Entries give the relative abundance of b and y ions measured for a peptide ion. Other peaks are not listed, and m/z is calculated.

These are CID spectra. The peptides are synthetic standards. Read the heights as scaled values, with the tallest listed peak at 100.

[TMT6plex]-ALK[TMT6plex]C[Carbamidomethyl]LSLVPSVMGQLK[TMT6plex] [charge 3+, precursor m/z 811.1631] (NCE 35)
	1387.82:1 y11
	1343.85:15 b8
	1300.79:1 y10
	1244.78:4 b7
	1187.70:5 y9
	1131.70:1 b6
	1088.63:80 y8
	1066.14:2 y15^2
	1044.66:1 b5
	1028.61:7 b15^2
	991.58:4 y7
	972.06:7 b14^2
	908.04:3 b13^2
	904.55:4 y6
	879.52:5 b12^2
	814.00:1 b11^2
	771.55:1 b3
	764.47:4 b10^2
	720.95:3 b9^2
	674.44:22 y4
	672.43:100 b8^2
	650.90:1 y10^2
	622.89:90 b7^2
	617.42:4 y3
	594.35:1 y9^2
	566.35:33 b6^2
	544.82:9 y8^2
	522.84:7 b5^2
	489.36:8 y2
	466.29:2 b4^2
	376.28:8 y1

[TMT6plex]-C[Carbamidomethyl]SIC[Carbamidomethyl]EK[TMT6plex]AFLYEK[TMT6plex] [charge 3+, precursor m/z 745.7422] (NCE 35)
	1307.69:3 b7
	1236.65:3 b6
	999.57:26 y6
	930.48:60 b11^2
	928.53:49 y5
	923.51:59 y11^2
	880.00:25 y10^2
	879.39:38 b5
	865.95:43 b10^2
	823.45:19 y9^2
	784.42:62 b9^2
	781.47:50 y4
	750.35:4 b4
	727.88:100 b8^2
	678.92:60 y7^2
	668.38:65 y3
	654.35:78 b7^2
	618.83:69 b6^2
	590.32:10 b3
	505.32:31 y2
	477.23:15 b2
	464.77:3 y5^2
	391.24:1 y4^2
	390.20:16 b1
	376.28:46 y1

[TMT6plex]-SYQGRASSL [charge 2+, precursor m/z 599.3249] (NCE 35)
	1066.55:1 b8
	979.52:3 b7
	892.48:3 b6
	881.45:50 y8
	821.45:3 b5
	718.38:22 y7
	665.35:27 b4
	608.32:66 b3
	533.78:77 b8^2
	490.26:25 b7^2
	480.27:35 b2
	446.75:19 b6^2
	441.23:1 y8^2
	411.23:100 b5^2
	377.20:1 y4
	359.70:3 y7^2
	317.20:27 b1
	306.17:3 y3
	219.13:11 y2

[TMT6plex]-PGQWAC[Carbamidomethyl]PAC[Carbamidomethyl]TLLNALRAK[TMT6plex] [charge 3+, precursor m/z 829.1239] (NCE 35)
	1716.95:8 y13
	1556.91:23 y12
	1257.57:8 b9
	1127.75:31 y8
	1097.54:15 b8
	1080.07:15 y17^2
	1055.55:46 b17^2
	1051.56:15 y16^2
	1026.50:8 b7
	1020.03:23 b16^2
	1014.66:31 y7
	987.53:62 y15^2
	929.45:92 b6
	901.58:54 y6
	894.49:54 y14^2
	858.98:54 y13^2
	787.54:38 y5
	778.96:100 y12^2
	769.42:46 b5
	730.43:31 y11^2
	716.50:46 y4
	698.38:62 b4
	694.92:23 y10^2
	614.90:23 y9^2
	603.41:15 y3
	512.30:46 b3
	447.31:23 y2
	384.24:15 b2
	376.28:62 y1
	358.75:8 y4^2

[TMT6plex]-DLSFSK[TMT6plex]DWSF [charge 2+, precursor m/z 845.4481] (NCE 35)
	1345.70:6 y9
	1251.70:1 b7
	1232.61:9 y8
	1145.58:5 y7
	998.51:9 y6
	911.48:3 y5
	779.41:3 b5
	762.91:45 b9^2
	719.39:19 b8^2
	692.38:4 b4
	673.35:2 y9^2
	626.35:100 b7^2
	573.30:2 y7^2
	568.84:6 b6^2
	545.31:4 b3
	458.28:5 b2
	456.24:1 y5^2
	345.20:9 b1

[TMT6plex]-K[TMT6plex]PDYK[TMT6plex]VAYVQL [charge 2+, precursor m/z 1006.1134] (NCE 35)
	1752.07:1 b9
	1653.00:1 b8
	1489.93:2 b7
	1424.80:28 y10
	1418.90:3 b6
	1319.83:2 b5
	1212.72:38 y8
	1049.66:3 y7
	962.57:3 b4
	940.57:89 b10^2
	876.54:100 b9^2
	827.00:61 b8^2
	799.51:49 b3
	745.47:40 b7^2
	709.95:24 b6^2
	660.42:13 b5^2
	587.43:35 b1

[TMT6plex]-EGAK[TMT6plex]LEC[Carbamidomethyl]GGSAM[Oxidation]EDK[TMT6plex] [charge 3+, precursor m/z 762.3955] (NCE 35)
	1441.65:2 y11
	1328.57:2 y10
	1246.69:2 b7
	1199.52:10 y9
	1086.66:5 b6
	1039.49:9 y8
	982.47:4 y7
	963.99:22 y14^2
	957.61:6 b5
	955.46:100 b14^2
	935.48:2 y13^2
	925.45:6 y6
	899.96:3 y12^2
	897.94:18 b13^2
	844.53:3 b4
	838.42:8 y5
	833.42:13 b12^2
	767.38:1 y4
	724.38:47 b10^2
	721.33:3 y11^2
	680.87:15 b9^2
	664.79:3 y10^2
	652.36:16 b8^2
	623.85:22 b7^2
	620.35:13 y3
	600.27:3 y9^2
	543.83:59 b6^2
	491.30:13 y2
	487.27:6 b3
	479.31:15 b5^2
	422.77:8 b4^2
	416.23:2 b2
	376.28:66 y1
	359.21:12 b1

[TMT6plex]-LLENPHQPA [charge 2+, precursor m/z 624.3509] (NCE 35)
	1061.59:6 b7
	933.54:9 b6
	699.42:6 b4
	663.32:1 y6
	585.38:3 b3
	579.83:3 b8^2
	549.28:2 y5
	531.30:100 b7^2
	467.27:8 b6^2
	453.23:7 y8^2

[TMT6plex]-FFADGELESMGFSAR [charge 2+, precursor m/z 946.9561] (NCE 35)
	1718.79:3 b14
	1647.76:1 b13
	1560.72:3 b12
	1516.67:19 y14
	1413.66:4 b11
	1369.61:14 y13
	1356.63:3 b10
	1298.57:12 y12
	1225.59:5 b9
	1183.54:100 y11
	1138.56:19 b8
	1126.52:3 y10
	1009.52:10 b7
	997.48:20 y9
	896.44:23 b6
	884.39:7 y8
	767.39:4 b5
	758.84:2 y14^2
	755.35:26 y7
	710.37:89 b4
	685.31:1 y13^2
	668.32:3 y6
	595.34:11 b3
	537.28:4 y5
	524.31:12 b2
	480.26:1 y4
	378.18:2 y7^2
	377.24:14 b1
	333.19:1 y3

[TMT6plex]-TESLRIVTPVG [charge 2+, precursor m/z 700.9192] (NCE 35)
	1226.73:4 b9
	1129.68:25 b8
	1070.62:15 y10
	1028.63:21 b7
	941.58:32 y9
	929.56:5 b6
	854.55:9 y8
	816.48:5 b5
	741.46:4 y7
	663.40:100 b10^2
	660.38:17 b4
	613.87:30 b9^2
	585.36:6 y6
	565.34:44 b8^2
	547.29:12 b3
	535.81:12 y10^2
	514.82:25 b7^2
	472.28:10 y5
	471.29:6 y9^2
	465.28:16 b6^2
	460.26:21 b2
	427.78:7 y8^2
	408.74:22 b5^2
	373.21:11 y4
	331.22:15 b1
	272.16:22 y3

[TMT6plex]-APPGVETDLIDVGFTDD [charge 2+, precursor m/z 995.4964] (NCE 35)
	1689.79:14 y16
	1640.87:2 b14
	1493.80:5 b13
	1438.66:4 y13
	1436.78:100 b12
	1339.59:3 y12
	1337.71:12 b11
	1222.69:58 b10
	1210.55:2 y11
	1109.50:12 y10
	881.49:18 b7
	780.45:4 b6
	768.30:42 y7
	653.28:7 y6
	651.40:6 b5
	554.21:47 y5
	497.19:4 y4
	350.12:4 y3
	301.21:5 b1

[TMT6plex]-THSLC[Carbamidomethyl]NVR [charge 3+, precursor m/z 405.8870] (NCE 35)
	748.38:10 y6
	668.39:3 b4
	661.35:20 y5
	555.31:13 b3
	548.26:100 y4
	521.27:8 b7^2
	471.74:9 b6^2
	468.28:48 b2
	443.22:2 y7^2
	414.72:3 b5^2
	388.23:36 y3
	374.69:19 y6^2
	334.70:15 b4^2
	331.22:12 b1
	278.16:48 b3^2
	274.63:2 y4^2
	274.19:9 y2
	234.64:21 b2^2
	175.12:10 y1